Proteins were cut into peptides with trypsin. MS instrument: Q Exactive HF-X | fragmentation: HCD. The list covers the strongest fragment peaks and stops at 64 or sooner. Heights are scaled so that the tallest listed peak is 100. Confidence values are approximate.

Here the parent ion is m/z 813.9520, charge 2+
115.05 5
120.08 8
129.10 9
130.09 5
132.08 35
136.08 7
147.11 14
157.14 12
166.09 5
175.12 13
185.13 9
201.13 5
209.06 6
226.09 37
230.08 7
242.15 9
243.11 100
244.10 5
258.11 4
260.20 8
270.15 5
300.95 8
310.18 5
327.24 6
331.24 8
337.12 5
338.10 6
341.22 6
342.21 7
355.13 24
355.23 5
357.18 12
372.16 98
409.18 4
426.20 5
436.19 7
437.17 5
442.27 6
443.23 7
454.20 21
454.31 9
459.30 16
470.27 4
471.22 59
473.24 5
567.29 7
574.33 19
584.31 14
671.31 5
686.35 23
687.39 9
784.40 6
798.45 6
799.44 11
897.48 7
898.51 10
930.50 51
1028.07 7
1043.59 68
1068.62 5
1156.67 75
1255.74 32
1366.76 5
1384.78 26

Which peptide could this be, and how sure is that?
NQEVILDQIDQALK
Match probability: 99%

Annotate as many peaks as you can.
243.11 → b2+
372.16 → b3+
1156.67 → y10+
1043.59 → y9+
471.22 → b4+
930.50 → y8+
226.09 → b2-NH3+
1255.74 → y11+
1384.78 → y12+
355.13 → b3-NH3+
454.20 → b4-NH3+
574.33 → y5+
459.30 → y4+
147.11 → y1+
584.31 → b5+
157.14 → internal-AL-CO
357.18 → internal-QEV
185.13 → internal-AL
242.15 → internal-QI
129.10 → y1-H2O+
331.24 → y3+
260.20 → y2+
443.23 → a4+
567.29 → b5-NH3+
342.21 → internal-EVI
798.45 → y7-NH3+
442.27 → y4-NH3+
130.09 → y1-NH3+
244.10 → internal-DQ
258.11 → internal-QE

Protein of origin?
Deoxyadenosine kinase / Deoxyguanosine kinase (C122C_0436, A0A9Q3T044, Leuconostoc gasicomitatum), residues 194 to 207.

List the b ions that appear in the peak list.
b2, b3, b4 and b5.

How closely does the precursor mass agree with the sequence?
The error is +16.6 ppm relative to the theoretical m/z of 813.9385.

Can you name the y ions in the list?
y1, y2, y3, y4, y5, y8, y9, y10, y11 and y12.